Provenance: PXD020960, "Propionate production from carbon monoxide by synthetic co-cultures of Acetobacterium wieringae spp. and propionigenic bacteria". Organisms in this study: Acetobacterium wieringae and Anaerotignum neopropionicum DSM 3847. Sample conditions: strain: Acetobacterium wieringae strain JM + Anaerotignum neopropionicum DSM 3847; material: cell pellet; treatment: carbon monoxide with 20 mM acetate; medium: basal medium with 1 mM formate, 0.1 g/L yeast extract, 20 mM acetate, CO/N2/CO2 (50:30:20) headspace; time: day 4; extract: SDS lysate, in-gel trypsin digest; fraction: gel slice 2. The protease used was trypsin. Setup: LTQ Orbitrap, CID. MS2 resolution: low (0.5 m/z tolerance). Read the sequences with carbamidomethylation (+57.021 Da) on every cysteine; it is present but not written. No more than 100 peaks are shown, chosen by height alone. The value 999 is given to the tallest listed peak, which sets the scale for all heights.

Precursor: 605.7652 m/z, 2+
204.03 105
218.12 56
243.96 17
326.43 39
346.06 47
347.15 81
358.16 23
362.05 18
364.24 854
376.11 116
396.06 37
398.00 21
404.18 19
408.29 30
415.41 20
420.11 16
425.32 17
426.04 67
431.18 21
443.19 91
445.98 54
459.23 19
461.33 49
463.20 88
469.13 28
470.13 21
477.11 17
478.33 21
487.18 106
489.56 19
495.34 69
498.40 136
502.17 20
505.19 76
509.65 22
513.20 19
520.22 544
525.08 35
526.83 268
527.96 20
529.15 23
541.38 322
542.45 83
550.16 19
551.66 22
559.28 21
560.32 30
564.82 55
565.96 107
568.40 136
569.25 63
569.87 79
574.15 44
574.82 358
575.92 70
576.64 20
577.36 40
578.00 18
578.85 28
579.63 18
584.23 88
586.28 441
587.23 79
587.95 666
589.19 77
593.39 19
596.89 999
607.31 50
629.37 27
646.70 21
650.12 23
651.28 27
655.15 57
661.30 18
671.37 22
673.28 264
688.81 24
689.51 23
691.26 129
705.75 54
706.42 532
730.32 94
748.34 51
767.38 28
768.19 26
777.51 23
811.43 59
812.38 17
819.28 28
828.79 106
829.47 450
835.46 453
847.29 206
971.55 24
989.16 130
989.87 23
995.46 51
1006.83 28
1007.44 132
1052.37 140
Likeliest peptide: GTGCEVSGVCGK, probability 99%
Modified residues: only the fixed ones | Molecular formula: C46H79N15O19S2 | Calculated monoisotopic mass: 1209.5118 Da | Mass error: +3.3 ppm | Cleavages seen: 8 of 11 | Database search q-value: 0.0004
Fragment ions: y2 204.03 | y3-NH3 347.15 | b4-H2O 358.16 | y3 364.24 | b4 376.11 | y4 463.20 | b5-H2O 487.18 | y9 2+ 498.40 | b5 505.19 | y5 520.22 | y10 2+ 526.83 | y11-H2O 2+ 568.40 | b6-H2O 586.28 | b6-H2O iso1 587.23 | parent-H2O 2+ 596.89 | b7-H2O 673.28 | b7 691.26 | y7 706.42 | b8-H2O 730.32 | b8 748.34 | b9-H2O 829.47 | y8 835.46 | b9 847.29 | y9 995.46 | b10 1007.44 | y10 1052.37